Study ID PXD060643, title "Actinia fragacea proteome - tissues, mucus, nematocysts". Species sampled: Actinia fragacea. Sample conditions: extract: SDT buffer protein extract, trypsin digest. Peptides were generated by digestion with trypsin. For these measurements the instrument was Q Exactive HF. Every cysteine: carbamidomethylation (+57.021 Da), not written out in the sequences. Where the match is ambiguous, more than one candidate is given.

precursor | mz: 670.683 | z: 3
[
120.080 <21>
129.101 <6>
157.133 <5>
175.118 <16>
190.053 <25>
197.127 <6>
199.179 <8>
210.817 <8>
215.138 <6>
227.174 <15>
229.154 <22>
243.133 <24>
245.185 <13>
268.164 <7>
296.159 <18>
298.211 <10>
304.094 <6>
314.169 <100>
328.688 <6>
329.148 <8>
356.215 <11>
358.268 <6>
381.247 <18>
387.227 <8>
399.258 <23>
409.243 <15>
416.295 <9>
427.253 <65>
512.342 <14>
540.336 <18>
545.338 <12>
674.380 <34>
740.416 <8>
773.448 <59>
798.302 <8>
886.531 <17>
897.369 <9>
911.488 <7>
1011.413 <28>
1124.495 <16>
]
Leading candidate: [Acetyl]-M[Oxidation]NVEHEVNLLVEELKR
ID confidence: firm
Mods: acetylation on the N-terminus and oxidation on M1 | Intensity explained: 35% | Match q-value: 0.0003 | Protein match: Costars family protein v1g158749-like (LOC116299369, A0A6P8I5P4) | Order not fixed by the main ion series: V3-E6, L14-K15
Peak annotations: y1 175.118 | y3 416.295 | y4 545.338 | y5 674.380 | y6 773.448 | y6 2+ 387.227 | y7 886.531 | b1 190.053 | b2 304.094 | b6 798.302 | b7 897.369 | b8 1011.413 | b9 1124.495 | y5-H2O 2+ 328.688